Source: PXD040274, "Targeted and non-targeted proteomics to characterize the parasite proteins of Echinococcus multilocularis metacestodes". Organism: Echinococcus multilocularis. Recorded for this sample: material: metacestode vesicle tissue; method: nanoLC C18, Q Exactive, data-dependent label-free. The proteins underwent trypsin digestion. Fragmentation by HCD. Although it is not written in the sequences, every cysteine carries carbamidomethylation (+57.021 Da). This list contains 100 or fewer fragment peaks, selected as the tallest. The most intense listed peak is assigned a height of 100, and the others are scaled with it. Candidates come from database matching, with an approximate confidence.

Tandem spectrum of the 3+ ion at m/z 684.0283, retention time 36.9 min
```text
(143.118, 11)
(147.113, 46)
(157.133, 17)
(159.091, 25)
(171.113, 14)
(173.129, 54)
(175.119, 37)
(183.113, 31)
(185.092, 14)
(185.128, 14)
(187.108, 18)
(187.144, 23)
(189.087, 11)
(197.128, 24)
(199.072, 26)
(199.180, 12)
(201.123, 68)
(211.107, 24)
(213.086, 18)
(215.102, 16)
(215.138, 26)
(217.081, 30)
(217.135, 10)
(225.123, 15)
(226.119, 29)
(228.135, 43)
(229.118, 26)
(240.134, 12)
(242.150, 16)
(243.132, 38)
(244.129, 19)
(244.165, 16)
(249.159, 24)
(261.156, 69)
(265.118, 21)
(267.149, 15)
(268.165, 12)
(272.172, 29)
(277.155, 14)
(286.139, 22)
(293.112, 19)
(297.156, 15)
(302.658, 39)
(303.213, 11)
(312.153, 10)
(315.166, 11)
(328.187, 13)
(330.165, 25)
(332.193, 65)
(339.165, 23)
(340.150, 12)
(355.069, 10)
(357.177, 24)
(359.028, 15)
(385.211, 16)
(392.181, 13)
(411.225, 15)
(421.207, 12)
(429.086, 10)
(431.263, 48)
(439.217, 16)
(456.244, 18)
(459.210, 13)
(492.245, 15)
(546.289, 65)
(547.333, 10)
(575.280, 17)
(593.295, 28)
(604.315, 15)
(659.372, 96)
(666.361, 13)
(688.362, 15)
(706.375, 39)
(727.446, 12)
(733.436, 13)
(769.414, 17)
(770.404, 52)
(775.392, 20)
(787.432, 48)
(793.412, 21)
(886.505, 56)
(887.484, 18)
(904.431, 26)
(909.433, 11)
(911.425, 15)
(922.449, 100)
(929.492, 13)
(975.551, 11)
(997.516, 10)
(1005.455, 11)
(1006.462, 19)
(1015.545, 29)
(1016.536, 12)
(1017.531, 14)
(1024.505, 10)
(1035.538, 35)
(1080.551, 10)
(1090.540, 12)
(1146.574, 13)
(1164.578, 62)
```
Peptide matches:
  KYEATISELEVQLDVANK 99%
Modified residues: none
Calculated monoisotopic mass: 2049.0630 Da
Precursor mass error: +0.0 ppm
Intensity explained: 72%
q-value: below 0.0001
Protein's organism: Echinococcus multilocularis
Precursor neutral mass: 2049.063 Da
Residues the ladder does not order: K1-E3
Peak labels: [(922.45, "b(8)"), (659.37, "y(6)"), (261.16, "y(2)"), (201.12, "internal-IS"), (332.19, "y(3)"), (546.29, "y(5)"), (1164.58, "b(10)"), (886.51, "y(8)"), (173.13, "internal-IS-CO"), (770.40, "y(7)-NH3"), (787.43, "y(7)"), (431.26, "y(4)"), (147.11, "y(1)"), (228.14, "internal-VQ"), (706.38, "b(6)"), (243.13, "internal-EL"), (1035.54, "b(9)"), (183.11, "internal-IS-H2O"), (217.08, "internal-SE"), (1015.55, "y(9)"), (593.30, "b(5)"), (904.43, "b(8)-H2O"), (229.12, "internal-EV"), (215.14, "internal-TI"), (199.07, "internal-SE-H2O"), (330.17, "internal-ISE"), (357.18, "internal-EVQ"), (211.11, "b(3) 2+"), (197.13, "internal-TI-H2O"), (339.17, "internal-EVQ-H2O"), (187.14, "internal-TI-CO"), (286.14, "internal-DVA"), (793.41, "b(7)"), (265.12, "internal-YE-CO"), (775.39, "b(7)-H2O"), (244.13, "y(2)-NH3"), (293.11, "internal-YE"), (187.11, "internal-DV-CO"), (456.24, "internal-VQLD"), (769.41, "y(7)-H2O"), (575.28, "b(5)-H2O"), (242.15, "internal-QL"), (385.21, "y(7)-H2O 2+"), (215.10, "internal-DV"), (688.36, "b(6)-H2O"), (492.25, "b(4)"), (225.12, "internal-EL-H2O"), (171.11, "internal-VA"), (1017.53, "b(9)-H2O"), (1146.57, "b(10)-H2O"), (328.19, "internal-LDV"), (459.21, "internal-SELE"), (421.21, "b(3)"), (143.12, "internal-VA-CO"), (189.09, "internal-SE-CO"), (315.17, "y(3)-NH3")]